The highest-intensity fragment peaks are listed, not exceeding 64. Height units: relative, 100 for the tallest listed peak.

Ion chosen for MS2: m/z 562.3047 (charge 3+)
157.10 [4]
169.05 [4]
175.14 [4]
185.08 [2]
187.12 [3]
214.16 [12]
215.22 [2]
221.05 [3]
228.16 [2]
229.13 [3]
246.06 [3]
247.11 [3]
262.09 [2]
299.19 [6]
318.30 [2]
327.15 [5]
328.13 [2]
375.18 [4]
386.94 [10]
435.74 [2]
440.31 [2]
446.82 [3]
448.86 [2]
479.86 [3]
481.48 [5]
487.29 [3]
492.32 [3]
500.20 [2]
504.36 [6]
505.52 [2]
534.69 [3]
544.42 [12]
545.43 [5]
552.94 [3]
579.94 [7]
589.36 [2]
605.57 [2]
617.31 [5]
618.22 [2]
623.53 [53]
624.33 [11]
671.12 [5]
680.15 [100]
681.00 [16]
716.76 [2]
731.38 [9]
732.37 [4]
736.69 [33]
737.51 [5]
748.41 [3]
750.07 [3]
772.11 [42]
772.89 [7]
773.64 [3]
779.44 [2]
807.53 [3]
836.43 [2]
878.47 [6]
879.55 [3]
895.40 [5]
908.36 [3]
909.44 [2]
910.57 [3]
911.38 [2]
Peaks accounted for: y1 = 175.14; b3 = 214.16; b4 = 327.15; y6^2+ or y10^3+ = 386.94; b5 = 440.31; y8^2+ = 479.86; y4 = 487.29; y9^2+ = 544.42; y10^2+ = 579.94; y11^2+ = 623.53; y12^2+ = 680.15; y13^2+ = 736.69; y14^2+ = 772.11; y15^2+ = 807.53
Assignment: AAAILSAEADREAQIR
Confidence: 0.99
Modifications: none
Elemental formula: C70H121N23O25
Precursor error: +1.1 ppm
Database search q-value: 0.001
Precursor neutral mass: 1683.892 Da

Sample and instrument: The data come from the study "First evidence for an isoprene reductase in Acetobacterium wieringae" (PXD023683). The sample: organism: enrichment culture (Acetobacterium wieringae and Comamonas sp.); material: cells; medium: H2/bicarbonate minimal medium; treatment: no isoprene; time: 10 days. Cleavage enzyme: trypsin. Fragment spectra were generated by HCD and measured on Orbitrap Fusion Lumos. Fragment m/z values are accurate only to about 0.5.